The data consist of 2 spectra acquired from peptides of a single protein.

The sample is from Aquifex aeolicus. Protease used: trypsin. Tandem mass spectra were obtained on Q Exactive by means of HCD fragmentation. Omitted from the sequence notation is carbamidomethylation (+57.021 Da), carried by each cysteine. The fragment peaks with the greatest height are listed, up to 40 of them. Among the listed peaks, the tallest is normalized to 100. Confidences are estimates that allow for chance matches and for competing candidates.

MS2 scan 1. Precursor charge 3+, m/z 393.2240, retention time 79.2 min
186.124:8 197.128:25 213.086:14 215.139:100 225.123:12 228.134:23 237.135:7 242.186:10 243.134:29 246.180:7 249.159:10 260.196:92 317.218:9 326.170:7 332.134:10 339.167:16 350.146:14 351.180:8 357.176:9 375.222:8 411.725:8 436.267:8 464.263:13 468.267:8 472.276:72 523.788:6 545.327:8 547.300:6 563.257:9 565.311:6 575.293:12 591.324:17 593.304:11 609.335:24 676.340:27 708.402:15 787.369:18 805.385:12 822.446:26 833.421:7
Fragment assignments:
260.196,y2 +IK
375.222,y3 +D
472.276,y4 +P
609.335,y5 +H
708.402,y6 +V
822.446,y7 +N
411.725,y7++
468.267,y8++ +L
243.134,b2 +LE
242.186,y2-H2O
591.324,y5-H2O
523.788,y9-H2O++
225.123,b2-H2O
215.139,a2
213.086,PD internal
228.134,LN internal
237.135,VH internal
326.170,PDI internal
339.167,ELN-H2O internal
350.146,HPD internal
351.180,NVH internal
357.176,ELN internal
464.263,LNVH internal
Proposed peptide: LELNVHPDIK
ID confidence: high, 99%
Also possible: nothing close

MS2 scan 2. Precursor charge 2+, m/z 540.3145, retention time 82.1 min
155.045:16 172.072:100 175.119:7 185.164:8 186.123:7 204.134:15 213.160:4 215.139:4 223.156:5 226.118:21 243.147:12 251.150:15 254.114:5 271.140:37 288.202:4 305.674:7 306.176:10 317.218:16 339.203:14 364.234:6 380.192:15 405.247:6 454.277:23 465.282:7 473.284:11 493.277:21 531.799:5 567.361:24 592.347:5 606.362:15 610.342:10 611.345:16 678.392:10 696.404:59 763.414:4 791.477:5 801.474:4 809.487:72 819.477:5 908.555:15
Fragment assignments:
204.134,y2 +GK
317.218,y3 +L
454.277,y4 +H
567.361,y5 +L
696.404,y6 +E
809.487,y7 +L
405.247,y7++
908.555,y8 +V
172.072,b2 +GN
271.140,b3 +V
763.414,b7
186.123,y2-H2O
678.392,y6-H2O
791.477,y7-H2O
155.045,b2-NH3
254.114,b3-NH3
243.147,a3
531.799,p-NH3++
185.164,VL-CO internal
213.160,VL internal
223.156,LH-CO internal
251.150,LH internal
364.234,LHL internal
380.192,ELH internal
493.277,LELH internal
Proposed peptide: GNVLELHLGK
ID confidence: high, 99%
Also possible: nothing close

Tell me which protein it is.
Large ribosomal subunit protein uL6 (rplF, O67565).

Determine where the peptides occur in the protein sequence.
LELNVHPDIK (35-44), GNVLELHLGK (104-113).

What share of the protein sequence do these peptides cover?
Coverage 11% (20/183 residues).